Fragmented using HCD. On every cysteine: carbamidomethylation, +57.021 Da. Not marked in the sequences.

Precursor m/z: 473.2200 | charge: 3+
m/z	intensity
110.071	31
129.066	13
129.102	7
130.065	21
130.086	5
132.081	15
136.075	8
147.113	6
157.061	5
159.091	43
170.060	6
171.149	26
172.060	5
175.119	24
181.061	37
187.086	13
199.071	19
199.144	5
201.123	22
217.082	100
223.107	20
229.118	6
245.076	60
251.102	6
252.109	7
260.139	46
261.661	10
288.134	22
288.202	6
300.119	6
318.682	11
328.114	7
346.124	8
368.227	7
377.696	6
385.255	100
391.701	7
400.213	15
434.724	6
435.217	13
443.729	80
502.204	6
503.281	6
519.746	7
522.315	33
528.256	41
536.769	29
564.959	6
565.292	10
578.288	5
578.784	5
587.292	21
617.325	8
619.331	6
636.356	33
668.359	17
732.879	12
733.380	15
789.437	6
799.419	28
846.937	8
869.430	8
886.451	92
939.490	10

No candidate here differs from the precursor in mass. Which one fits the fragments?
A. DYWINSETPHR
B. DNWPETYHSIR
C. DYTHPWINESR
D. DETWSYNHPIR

Selected: D, DETWSYNHPIR. For the b and y ions, the match counts are 1 for A, 2 for B, 1 for C and 15 for D.

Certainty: 0.99
Interpreted peaks:
175.12,y1
288.20,y2
385.26,y3
522.32,y4
261.66,y4²⁺
636.36,y5
318.68,y5²⁺
799.42,y6
400.21,y6²⁺
886.45,y7
443.73,y7²⁺
536.77,y8²⁺
587.29,y9²⁺
245.08,b2
346.12,b3
368.23,y3-NH3
619.33,y5-NH3
391.70,y6-NH3²⁺
869.43,y7-NH3
434.72,y7-H2O²⁺
435.22,y7-NH3²⁺
528.26,y8-NH3²⁺
578.29,y9-H2O²⁺
578.78,y9-NH3²⁺
328.11,b3-H2O
217.08,a2
223.11,int. SY-CO
251.10,int. SY
252.11,int. NH
260.14,int. TW-CO
288.13,int. TW
502.20,int. SYNH
110.07,imm(H)
136.08,imm(Y)
159.09,imm(W)